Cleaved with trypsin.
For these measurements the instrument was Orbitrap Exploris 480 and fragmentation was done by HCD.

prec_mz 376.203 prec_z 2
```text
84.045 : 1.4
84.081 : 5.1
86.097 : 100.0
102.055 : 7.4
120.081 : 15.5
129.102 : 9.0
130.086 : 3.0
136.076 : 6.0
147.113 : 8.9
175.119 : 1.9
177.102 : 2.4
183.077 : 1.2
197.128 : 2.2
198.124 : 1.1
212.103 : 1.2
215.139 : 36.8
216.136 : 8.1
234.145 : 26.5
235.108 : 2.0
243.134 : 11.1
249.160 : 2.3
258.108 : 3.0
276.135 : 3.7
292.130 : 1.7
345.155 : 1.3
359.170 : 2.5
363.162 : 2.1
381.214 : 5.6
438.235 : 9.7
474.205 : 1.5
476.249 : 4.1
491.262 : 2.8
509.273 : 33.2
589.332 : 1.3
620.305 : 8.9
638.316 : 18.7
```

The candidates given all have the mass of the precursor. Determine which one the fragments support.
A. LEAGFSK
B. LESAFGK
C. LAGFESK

A (LEAGFSK). The number of matched b and y ions is 7 for A, 4 for B and 3 for C.

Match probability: 99%
Assigned peaks: Imm-E-H2O (84.045), Imm-K-NH3 (84.081), Imm-L/I (86.097), Imm-E (102.055), Imm-F (120.081), y1-H2O (129.102), y1-NH3 (130.086), y1 (147.113), a2 (215.139), y2-H2O (216.136), y2 (234.145), int. FS (235.108), b2 (243.134), int. EAG (258.108), int. AGF (276.135), int. GFS (292.130), y3 (381.214), y4 (438.235), y5-H2O (491.262), y5 (509.273), y6-H2O (620.305), y6 (638.316)